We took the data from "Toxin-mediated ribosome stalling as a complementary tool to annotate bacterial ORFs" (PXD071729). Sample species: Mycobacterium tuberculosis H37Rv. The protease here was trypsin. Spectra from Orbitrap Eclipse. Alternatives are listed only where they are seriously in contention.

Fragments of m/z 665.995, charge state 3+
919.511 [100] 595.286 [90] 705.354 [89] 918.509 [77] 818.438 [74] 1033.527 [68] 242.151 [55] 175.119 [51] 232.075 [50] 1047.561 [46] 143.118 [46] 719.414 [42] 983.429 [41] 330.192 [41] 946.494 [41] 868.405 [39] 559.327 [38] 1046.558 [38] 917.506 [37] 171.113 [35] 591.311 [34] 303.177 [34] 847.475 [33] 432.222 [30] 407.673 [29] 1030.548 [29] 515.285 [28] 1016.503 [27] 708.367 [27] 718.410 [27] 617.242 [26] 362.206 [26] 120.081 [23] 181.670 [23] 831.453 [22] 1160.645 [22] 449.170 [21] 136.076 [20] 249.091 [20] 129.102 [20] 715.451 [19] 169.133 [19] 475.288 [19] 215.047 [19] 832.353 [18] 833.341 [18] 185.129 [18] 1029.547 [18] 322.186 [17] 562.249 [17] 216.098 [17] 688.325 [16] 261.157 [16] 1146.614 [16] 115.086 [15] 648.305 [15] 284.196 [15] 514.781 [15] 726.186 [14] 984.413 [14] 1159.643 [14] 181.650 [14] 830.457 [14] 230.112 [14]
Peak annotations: 175.12: y1+ +R; 591.31: y5+; 705.35: y6+ +N; 818.44: y7+ +L; 946.49: y8+ +Q; 1033.53: y9+ +S; 1146.61: y10+ +L; 249.09: b2+ +TM[+15.9949]; 449.17: b4+ +AE; 562.25: b5+ +L; 688.33: y6-NH3+; 1016.50: y9-NH3+; 832.35: b8-H2O+; 833.34: b8-NH3+
Sequence: TM[+15.9949]AELNSSLSQLNSTVER
Reliability: firm, 99%
Theoretical neutral mass: 1994.9579 Da
Explained intensity: 25%
Cleavages seen: 10 of 17
Source protein: ATPase (Rv1444c, O06815)
Position in protein: 45-62
Protein's organism: Mycobacterium tuberculosis
Measured neutral mass: 1994.963 Da
Residues whose order the peaks leave open: T1-M2, A3-E4, N6-S8, S14-E17
Further peaks fit a co-eluting peptide: AVLQAQGSVLTNK (2+, m/z 664.88): 171.11: b2+; 261.16: y2+; 284.20: b3+; 362.21: y3+; 475.29: y4+; 718.41: y7+; 917.51: y9+